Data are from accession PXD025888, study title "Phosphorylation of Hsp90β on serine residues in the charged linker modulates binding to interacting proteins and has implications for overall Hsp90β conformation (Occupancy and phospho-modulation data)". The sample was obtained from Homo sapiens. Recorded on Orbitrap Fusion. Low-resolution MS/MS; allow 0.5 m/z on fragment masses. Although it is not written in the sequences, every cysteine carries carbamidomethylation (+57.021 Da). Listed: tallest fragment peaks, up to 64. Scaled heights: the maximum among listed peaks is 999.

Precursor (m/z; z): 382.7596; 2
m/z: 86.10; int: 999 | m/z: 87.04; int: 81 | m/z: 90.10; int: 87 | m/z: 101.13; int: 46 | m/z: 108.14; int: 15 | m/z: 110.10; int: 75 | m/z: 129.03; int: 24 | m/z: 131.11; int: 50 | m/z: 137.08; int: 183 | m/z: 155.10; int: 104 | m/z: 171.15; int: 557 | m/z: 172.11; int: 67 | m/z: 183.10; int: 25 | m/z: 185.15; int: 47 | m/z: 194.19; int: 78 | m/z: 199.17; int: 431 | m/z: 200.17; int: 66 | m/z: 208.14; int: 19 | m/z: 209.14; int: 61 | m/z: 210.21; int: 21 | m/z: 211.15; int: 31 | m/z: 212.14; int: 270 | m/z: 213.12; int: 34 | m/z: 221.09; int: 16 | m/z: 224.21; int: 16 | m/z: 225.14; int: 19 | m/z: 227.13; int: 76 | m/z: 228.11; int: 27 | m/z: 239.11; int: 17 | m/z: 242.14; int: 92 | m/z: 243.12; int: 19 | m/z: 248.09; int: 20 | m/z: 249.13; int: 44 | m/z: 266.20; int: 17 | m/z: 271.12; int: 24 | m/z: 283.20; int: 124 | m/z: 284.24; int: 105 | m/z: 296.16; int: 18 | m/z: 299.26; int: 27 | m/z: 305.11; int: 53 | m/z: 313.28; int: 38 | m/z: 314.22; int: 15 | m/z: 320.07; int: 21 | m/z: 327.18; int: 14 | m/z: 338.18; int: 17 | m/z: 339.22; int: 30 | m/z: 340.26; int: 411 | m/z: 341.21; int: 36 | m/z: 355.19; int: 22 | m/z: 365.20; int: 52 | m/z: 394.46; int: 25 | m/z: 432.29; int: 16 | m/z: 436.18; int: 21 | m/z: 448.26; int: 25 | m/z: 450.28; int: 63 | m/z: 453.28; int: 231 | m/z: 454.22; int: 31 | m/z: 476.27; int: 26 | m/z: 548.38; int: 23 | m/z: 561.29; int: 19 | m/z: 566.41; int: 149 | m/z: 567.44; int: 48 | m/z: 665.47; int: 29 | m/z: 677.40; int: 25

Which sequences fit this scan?
VVIIGAGK(+8.01)
Match probability: 0.99

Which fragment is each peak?
imm L/I = 86.10; y1-18 = 137.08; y1 = 155.10; a2 = 171.15; y2-18 = 194.19; b2 = 199.17; y2 = 212.14; y5^2 = 227.13; y3 = 283.20; y4 = 340.26; y5 = 453.28; y5 13C = 454.22; y6-18 = 548.38; y6 = 566.41; y6 13C = 567.44; y7 = 665.47

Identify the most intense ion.
Ion: imm L/I. m/z: 86.10. Corresponds to the immonium ion of leucine or isoleucine.

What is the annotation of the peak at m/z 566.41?
m/z 566.41, ion y6, the last 6 residues (IIGAGK), charge 1+.